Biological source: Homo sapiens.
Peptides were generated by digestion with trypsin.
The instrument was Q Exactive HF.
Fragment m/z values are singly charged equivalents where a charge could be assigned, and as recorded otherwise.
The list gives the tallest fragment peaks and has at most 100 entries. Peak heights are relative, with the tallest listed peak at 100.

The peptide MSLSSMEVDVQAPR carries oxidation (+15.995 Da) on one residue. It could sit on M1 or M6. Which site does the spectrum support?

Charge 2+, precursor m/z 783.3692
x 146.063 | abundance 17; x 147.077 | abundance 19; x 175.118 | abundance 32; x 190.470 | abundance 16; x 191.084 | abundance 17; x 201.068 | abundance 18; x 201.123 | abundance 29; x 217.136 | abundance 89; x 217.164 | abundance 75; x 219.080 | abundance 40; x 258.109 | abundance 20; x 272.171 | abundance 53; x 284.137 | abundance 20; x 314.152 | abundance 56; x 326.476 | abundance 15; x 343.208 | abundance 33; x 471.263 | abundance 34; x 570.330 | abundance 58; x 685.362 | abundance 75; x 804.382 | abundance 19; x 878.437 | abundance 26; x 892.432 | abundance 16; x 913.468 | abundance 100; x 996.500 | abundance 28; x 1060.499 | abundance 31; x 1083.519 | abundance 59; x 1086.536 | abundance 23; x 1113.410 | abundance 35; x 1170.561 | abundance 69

The site that agrees with b2 at 219.080 and y9 at 1060.499 is M6 and not M1. The answer is M6, corresponding to MSLSSM(ox)EVDVQAPR.

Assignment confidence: 0.99
Fragment ions:
m/z 913.468: y8
m/z 685.362: y6
m/z 570.330: y5
m/z 314.152: b3-H2O
m/z 272.171: y2
m/z 219.080: b2
m/z 471.263: y4
m/z 343.208: y3
m/z 175.118: y1
m/z 1060.499: y9
m/z 201.123: internal SL
m/z 201.068: b2-H2O
m/z 191.084: a2